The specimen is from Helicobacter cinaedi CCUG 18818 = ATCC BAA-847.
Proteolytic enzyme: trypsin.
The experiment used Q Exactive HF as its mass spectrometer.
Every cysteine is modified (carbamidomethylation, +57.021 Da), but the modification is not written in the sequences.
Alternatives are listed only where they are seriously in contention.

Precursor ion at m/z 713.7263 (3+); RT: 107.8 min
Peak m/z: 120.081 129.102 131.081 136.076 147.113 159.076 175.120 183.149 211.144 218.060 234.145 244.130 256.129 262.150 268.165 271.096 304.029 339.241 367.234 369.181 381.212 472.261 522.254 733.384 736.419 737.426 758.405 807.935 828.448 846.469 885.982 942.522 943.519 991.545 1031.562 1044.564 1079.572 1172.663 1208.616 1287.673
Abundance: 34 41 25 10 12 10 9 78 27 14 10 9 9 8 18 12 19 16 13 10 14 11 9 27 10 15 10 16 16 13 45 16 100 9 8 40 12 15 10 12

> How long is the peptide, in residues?
A total of 20 residues.

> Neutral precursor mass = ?
2138.157 Da, i.e. (m/z − 1.00728) × 3.

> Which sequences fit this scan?
SAPIGVVDLDKTPLSQELTR 99%

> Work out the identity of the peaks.
131.08 = a2, 159.08 = b2, 175.12 = y1, 183.15 = internal PI-CO, 211.14 = internal PI, 244.13 = internal DK, 256.13 = b3, 268.17 = internal PIG, 367.23 = internal PIGV, 472.26 = y8++, 733.38 = y6, 758.41 = y13++, 807.94 = y14++, 828.45 = y7-H2O, 846.47 = y7, 885.98 = y16++, 942.52 = y17++, 943.52 = y8, 1044.56 = y9, 1172.66 = y10, 1287.67 = y11

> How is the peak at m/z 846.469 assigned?
Ion: y7. m/z: 846.469. Corresponds to the last 7 residues (LSQELTR), charge 1+.